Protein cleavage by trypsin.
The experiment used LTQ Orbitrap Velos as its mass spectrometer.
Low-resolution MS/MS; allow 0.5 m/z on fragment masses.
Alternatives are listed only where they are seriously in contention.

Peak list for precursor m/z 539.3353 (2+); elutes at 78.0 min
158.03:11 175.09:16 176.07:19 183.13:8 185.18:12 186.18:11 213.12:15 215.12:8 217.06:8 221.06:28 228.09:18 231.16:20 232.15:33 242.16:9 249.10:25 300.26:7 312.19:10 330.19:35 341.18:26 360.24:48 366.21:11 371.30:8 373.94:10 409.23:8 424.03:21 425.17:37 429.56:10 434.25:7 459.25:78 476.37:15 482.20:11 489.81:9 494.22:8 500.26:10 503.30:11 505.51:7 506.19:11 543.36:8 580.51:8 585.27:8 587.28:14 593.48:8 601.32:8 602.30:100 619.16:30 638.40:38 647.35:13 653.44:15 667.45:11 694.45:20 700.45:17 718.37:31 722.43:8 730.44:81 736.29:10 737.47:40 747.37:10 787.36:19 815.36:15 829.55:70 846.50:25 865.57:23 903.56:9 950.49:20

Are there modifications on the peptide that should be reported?
No, nothing to report.

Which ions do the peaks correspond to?
y1 175.09 | y2 312.19 | y3 425.17 | y5 638.40 | y6 737.47 | y7 865.57 | y8²⁺ 489.81 | b2 213.12 | b3 341.18 | b6 653.44 | b8 903.56 | a2 185.18

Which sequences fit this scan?
VLQVNVLHR
Est. probability: 99%
Could also be: n/a

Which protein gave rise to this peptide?
Histidine phosphatase (Branch 2) family protein (CGC21_13650, E9BTY1), residues 45 to 53; it is shared, with other genes numbering 2.

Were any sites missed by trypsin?
There are none.